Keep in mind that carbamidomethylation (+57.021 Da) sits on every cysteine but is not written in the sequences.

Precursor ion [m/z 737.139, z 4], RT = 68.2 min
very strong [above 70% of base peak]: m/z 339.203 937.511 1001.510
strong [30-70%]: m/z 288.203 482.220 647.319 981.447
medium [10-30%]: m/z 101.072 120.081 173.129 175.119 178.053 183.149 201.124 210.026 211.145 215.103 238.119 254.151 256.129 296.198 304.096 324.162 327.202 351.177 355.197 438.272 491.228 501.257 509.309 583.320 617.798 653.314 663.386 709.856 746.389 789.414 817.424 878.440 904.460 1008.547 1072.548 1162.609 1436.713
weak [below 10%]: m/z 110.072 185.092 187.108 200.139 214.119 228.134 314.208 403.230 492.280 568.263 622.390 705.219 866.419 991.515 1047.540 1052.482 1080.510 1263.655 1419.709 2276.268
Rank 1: VNHMPSTVDVATALPLQVAPSAVPM(ox)DLR, probability 99%
PTMs: oxidation on M25
Elemental formula: C128H213N35O40S2
Intensity explained: 82%
Taxon: Homo sapiens
Residues whose order the peaks leave open: V1-N2, P5-V8, A11-L14, P15-V18, P24-M25
Fragment ions: {"1001.510": "y9", "937.511": "y9-CH4SO", "339.203": "int PLQ", "647.319": "y5", "288.203": "y2", "482.220": "b4", "981.447": "b9", "491.228": "b9++", "583.320": "y5-CH4SO", "438.272": "int PLQV", "509.309": "int PLQVA", "501.257": "y9++", "183.149": "int LP-CO", "201.124": "int TV", "617.798": "b12-H2O++", "211.145": "int LP", "351.177": "b3", "256.129": "int APS", "1008.547": "y10-CH4SO", "101.072": "immonium Q", "173.129": "int TV-CO", "1072.548": "y10", "238.119": "int APS-H2O", "746.389": "y6", "215.103": "int VD", "1436.713": "b14", "817.424": "y7", "904.460": "y8", "355.197": "int VAPS", "175.119": "y1", "653.314": "b13-H2O++", "324.162": "y5++", "709.856": "b14-H2O++", "185.092": "int PS", "110.072": "immonium H", "1080.510": "b10", "1419.709": "b14-NH3", "228.134": "int QV", "200.139": "int QV-CO", "214.119": "b2", "866.419": "b8", "187.108": "int VD-CO", "403.230": "y3"}

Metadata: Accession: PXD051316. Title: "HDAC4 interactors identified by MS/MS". Sample origin: Homo sapiens. The study investigates how HDAC4 forms a complex with HDAC1/HDAC2 to deacetylate H2BK120 and support homologous recombination DNA repair, and how HDAC4 degradation contributes to senescence. For interactor discovery, GFP-tagged HDAC4 was pulled down from leiomyosarcoma cell lysates with GFP-Trap beads (V5-Trap beads as control) and the co-purified proteins were identified by LC-MS/MS. Conditions of this sample: strain: SK-LMS-1; material: cell lysate; genotype: HDAC4-GFP expression; treatment: HDAC4-GFP pull-down (GFP-Trap beads); extract: immunoprecipitate, in-gel trypsin digest; method: nano LC-MS/MS, Top20 data-dependent acquisition. Cleavage enzyme: trypsin. The technique used to fragment the peptides was HCD.